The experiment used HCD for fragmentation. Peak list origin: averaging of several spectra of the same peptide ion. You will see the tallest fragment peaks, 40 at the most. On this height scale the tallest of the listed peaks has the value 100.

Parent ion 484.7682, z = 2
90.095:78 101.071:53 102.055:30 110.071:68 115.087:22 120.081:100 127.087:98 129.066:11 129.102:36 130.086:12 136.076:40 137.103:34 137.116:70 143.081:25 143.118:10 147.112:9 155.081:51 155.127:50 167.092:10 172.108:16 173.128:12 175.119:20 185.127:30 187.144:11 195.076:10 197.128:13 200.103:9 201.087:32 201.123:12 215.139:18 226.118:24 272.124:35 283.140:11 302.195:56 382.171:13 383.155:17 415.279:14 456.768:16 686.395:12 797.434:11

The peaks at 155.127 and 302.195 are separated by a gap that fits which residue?
Peak-to-peak difference 147.068; matches phenylalanine (F), residue mass 147.068.

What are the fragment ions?
155.127 y1+
302.195 y2+
415.279 y3+
686.395 y6+
155.081 b2+
283.140 b3+
137.116 y1-H2O+
797.434 y7-NH3+
127.087 a2+
272.124 int. AAE
101.071 immonium Q
102.055 immonium E
120.081 immonium F

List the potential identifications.
GPQAAEIFK[Label:13C(6)15N(2)]
Confidence in the match: 99%
Alternative assignments: none close

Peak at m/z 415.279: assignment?
m/z 415.279 is identified as y3+, representing the last 3 residues (IFK), charge 1+.

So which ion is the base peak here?
m/z 120.081 = immonium F; the immonium ion of phenylalanine.

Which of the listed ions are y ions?
y1, y2, y3 and y6.